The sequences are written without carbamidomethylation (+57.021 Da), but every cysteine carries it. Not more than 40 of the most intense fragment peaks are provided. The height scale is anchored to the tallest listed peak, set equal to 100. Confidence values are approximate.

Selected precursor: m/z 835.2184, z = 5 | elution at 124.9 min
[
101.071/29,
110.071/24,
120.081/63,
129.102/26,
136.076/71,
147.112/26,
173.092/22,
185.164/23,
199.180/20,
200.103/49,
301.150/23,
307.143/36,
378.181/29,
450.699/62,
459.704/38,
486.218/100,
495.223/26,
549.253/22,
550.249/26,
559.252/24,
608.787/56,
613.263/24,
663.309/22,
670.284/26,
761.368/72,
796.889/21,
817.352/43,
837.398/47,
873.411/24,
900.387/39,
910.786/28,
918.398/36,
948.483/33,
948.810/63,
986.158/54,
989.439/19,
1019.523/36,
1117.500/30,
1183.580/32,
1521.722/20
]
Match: PPM[Oxidation]EAAGFTAQVIILNHPGQISAGYAPVLDCHTAHIACK, 0.90
Formula: C184H287N51O54S3; Intensity explained: 67%; Bond coverage: 17 of 38; Protein: Elongation factor 1-alpha 1 (EEF1A1, P68104); Position in protein: 333-371; Species: Homo sapiens; Precursor neutral mass: 4171.056 Da; Order not fixed by the main ion series: P1-A6, L15-H17, P18-Y25, P27-V28, L29-D30, C31-I36
Fragment assignments: 101.071 imm(Q), 110.071 imm(H), 120.081 imm(F), 129.102 y1-18, 136.076 imm(Y), 147.112 y1, 173.092 internal TA, 200.103 internal AQ, 301.150 internal TAQ, 307.143 y2, 378.181 y3, 549.253 y9^2, 613.263 b6, 663.309 y11^2, 670.284 b7, 761.368 y13^2, 796.889 y14^2, 817.352 b8, 900.387 b9-18, 910.786 y25^3, 918.398 b9, 948.483 y26^3, 948.810 y26^3 iso1, 986.158 y27^3, 989.439 b10, 1117.500 b11, 1183.580 y22^2, 1521.722 y13

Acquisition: Taxonomy: Homo sapiens. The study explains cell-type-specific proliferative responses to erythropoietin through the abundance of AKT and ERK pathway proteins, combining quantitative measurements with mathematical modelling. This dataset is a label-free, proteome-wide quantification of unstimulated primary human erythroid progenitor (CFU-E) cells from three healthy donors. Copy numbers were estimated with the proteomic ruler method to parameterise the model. The sample: strain: primary erythroid progenitor (CFU-E) cells; material: whole cell lysate; clinical group: healthy donor; treatment: unstimulated, growth factor deprived; method: label-free LC-MS/MS, Q Exactive. How were the ions fragmented? By HCD.